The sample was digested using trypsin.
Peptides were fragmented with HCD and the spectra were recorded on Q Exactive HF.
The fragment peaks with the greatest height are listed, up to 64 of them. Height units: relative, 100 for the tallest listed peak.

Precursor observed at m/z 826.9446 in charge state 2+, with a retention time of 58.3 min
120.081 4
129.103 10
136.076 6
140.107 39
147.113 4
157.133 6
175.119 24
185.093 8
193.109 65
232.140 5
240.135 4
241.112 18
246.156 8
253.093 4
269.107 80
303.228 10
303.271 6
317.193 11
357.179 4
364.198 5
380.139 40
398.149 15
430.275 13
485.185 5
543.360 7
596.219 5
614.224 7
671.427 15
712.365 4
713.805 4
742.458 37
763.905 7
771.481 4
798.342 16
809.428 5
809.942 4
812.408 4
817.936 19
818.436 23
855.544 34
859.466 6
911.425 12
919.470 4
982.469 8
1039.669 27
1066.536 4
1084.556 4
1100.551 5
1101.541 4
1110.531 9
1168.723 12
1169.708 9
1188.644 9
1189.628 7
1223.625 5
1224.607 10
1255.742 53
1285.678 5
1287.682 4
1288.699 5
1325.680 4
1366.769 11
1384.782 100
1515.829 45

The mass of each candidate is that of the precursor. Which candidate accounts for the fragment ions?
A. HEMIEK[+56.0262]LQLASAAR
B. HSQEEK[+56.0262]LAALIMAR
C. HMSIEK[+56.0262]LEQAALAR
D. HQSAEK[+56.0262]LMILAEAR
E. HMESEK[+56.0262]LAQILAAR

Option: E; peptide: HMESEK[+56.0262]LAQILAAR.

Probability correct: 0.90
Ion assignments: 175.119 is y1 | 241.112 is a2 | 246.156 is y2 | 269.107 is b2 | 317.193 is y3 | 380.139 is b3-H2O | 398.149 is b3 | 430.275 is y4 | 485.185 is b4 | 543.360 is y5 | 596.219 is b5-H2O | 614.224 is b5 | 671.427 is y6 | 742.458 is y7 | 798.342 is b6 | 817.936 is p-H2O(2+) | 818.436 is p-NH3(2+) | 855.544 is y8 | 911.425 is b7 | 982.469 is b8 | 1039.669 is y9 | 1110.531 is b9 | 1168.723 is y10 | 1223.625 is b10 | 1255.742 is y11 | 1366.769 is y12-H2O | 1384.782 is y12 | 1515.829 is y13